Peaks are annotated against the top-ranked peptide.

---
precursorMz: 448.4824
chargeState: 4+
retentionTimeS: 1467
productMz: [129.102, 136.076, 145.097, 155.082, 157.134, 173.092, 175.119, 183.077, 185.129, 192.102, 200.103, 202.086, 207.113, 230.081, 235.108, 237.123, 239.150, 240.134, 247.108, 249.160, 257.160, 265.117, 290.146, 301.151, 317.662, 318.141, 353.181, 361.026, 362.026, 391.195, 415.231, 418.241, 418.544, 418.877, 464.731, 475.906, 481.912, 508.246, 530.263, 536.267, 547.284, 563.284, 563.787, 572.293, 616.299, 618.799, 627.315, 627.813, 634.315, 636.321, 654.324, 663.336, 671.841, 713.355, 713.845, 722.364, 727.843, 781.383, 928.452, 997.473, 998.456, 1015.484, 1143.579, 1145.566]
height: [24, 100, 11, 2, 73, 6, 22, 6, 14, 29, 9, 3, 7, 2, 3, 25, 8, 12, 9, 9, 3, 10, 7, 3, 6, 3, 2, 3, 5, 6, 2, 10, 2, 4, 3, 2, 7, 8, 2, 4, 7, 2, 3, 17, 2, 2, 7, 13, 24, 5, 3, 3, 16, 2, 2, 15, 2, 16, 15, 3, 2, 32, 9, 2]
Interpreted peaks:
* 175.119 = y1+ +R
* 290.146 = y2+ +D
* 418.241 = y3+ +K
* 547.284 = y4+ +E
* 634.315 = y5+ +S
* 317.662 = y5++
* 781.383 = y6+ +F
* 391.195 = y6++
* 928.452 = y7+ +F
* 464.731 = y7++
* 1015.484 = y8+ +S
* 508.246 = y8++
* 1143.579 = y9+ +K
* 572.293 = y9++
* 636.321 = y10++ +Q
* 671.841 = y11++ +A
* 722.364 = y12++ +T
* 481.912 = y12+++
* 536.267 = y13+++ +Y
* 185.129 = b2+ +AL
* 616.299 = y5-H2O+
* 997.473 = y8-H2O+
* 998.456 = y8-NH3+
* 563.284 = y9-H2O++
* 627.315 = y10-H2O++
* 627.813 = y10-NH3++
* 713.355 = y12-H2O++
* 713.845 = y12-NH3++
* 157.134 = a2+
* 145.097 = internal TA-CO
* 155.082 = internal TA-H2O
* 173.092 = internal TA
* 200.103 = internal AQ
* 207.113 = internal SF-CO
* 235.108 = internal SF
* 237.123 = internal YT-CO
* 247.108 = internal YT-H2O
* 257.160 = internal QK
* 265.117 = internal YT
* 301.151 = internal TAQ
* 415.231 = internal AQKS
* 136.076 = imm Y
* 563.787 = y9-H2O++ M+1
Rank 1: ALYTAQKSFFSEKDR
Estimated confidence: firm
Mods: none | Formula: C81H123N21O25 | Calculated monoisotopic mass: 1789.8999 Da | Precursor mass error: +0.3 ppm | Matched intensity: 81% | Bonds covered: 13 of 14 | Species: Myxococcus xanthus | Residues the ladder does not order: A1-L2

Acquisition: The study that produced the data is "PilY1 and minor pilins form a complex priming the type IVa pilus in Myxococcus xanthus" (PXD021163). Material from Myxococcus xanthus DK 1622 was analysed. The study asks how PilY1 and four minor pilins contribute to type IVa pilus extension in Myxococcus xanthus. Label-free proteomics was used on whole-cell extracts of cells grown on CTT agar and on pull-downs of tagged PilY1.3 or PilW3 against tagged GFP controls, to find interaction partners within the pilus machine. Sample details: strain: DK1622 derivative. Digestion: trypsin. The mass spectrometer used for acquisition was Q Exactive.